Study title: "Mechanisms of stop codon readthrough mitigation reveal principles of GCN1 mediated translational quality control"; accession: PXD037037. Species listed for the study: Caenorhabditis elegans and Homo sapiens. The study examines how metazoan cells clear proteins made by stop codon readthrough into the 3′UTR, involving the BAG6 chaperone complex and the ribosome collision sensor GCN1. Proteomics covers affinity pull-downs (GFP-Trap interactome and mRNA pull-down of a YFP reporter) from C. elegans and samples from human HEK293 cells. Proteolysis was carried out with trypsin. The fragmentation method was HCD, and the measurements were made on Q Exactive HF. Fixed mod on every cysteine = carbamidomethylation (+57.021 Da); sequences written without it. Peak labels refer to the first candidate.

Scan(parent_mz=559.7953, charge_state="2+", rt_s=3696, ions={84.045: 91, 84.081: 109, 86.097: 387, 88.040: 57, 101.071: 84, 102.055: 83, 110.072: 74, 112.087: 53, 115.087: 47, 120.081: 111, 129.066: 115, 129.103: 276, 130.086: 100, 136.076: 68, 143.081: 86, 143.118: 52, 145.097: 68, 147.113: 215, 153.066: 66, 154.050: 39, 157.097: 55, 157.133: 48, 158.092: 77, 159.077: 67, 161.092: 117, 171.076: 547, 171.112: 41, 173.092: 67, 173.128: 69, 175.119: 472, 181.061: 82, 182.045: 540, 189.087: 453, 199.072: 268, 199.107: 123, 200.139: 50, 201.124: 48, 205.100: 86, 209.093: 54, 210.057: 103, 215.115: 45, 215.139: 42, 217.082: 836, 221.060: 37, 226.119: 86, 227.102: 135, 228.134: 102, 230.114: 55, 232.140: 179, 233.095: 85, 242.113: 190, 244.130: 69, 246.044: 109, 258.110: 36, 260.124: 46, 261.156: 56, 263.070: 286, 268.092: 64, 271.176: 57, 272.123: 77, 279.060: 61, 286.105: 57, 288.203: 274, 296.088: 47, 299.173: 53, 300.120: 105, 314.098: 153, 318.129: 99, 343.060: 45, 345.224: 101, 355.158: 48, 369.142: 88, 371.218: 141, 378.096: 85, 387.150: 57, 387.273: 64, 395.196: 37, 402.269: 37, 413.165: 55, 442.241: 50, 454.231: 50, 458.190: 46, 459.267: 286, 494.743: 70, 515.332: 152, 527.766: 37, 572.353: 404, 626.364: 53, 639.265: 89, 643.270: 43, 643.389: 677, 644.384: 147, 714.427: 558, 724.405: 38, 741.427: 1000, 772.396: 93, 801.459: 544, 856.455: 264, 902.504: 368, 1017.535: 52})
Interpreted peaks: 86.10 immonium L/I; 88.04 immonium D; 112.09 immonium R-NH3; 115.09 int AA-CO; 143.08 int AA; 143.12 int IG-CO; 158.09 y1-NH3; 159.08 int SA; 171.11 int IG; 175.12 y1; 189.09 a2; 199.07 b2-H2O; 200.14 int LN-CO; 215.12 y2-NH3; 217.08 b2; 228.13 int LN; 230.11 int SAA; 232.14 y2; 242.11 int TSA-H2O; 260.12 int TSA; 299.17 int ALN; 300.12 b3-H2O; 318.13 b3; 345.22 y3; 387.15 b4-H2O; 442.24 y4-NH3; 458.19 b5-H2O; 459.27 y4; 572.35 y5; 626.36 y6-NH3; 643.39 y6; 714.43 y7; 801.46 y8; 902.50 y9; 1017.54 y10
Sequences that fit:
1) TDTSAALNIGR (prob. 99%)
Modified residues: none; Molecular formula: C45H79N15O18; Theoretical neutral mass: 1117.5728 Da; Precursor mass error: +2.9 ppm; Matched intensity: 48%; Bonds covered: 10 of 10; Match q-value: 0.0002; Protein: Large ribosomal subunit protein uL18m (mrpl-18, P34378); Protein positions: 83-93; Observed mass: 1117.576 Da
Likely interfering peptide: DM[Oxidation]DPEQVLR (2+, m/z 559.76): 263.07 b2; 288.20 y2; 378.10 b3; 387.27 y3; 515.33 y4; 741.43 y6; 856.46 y7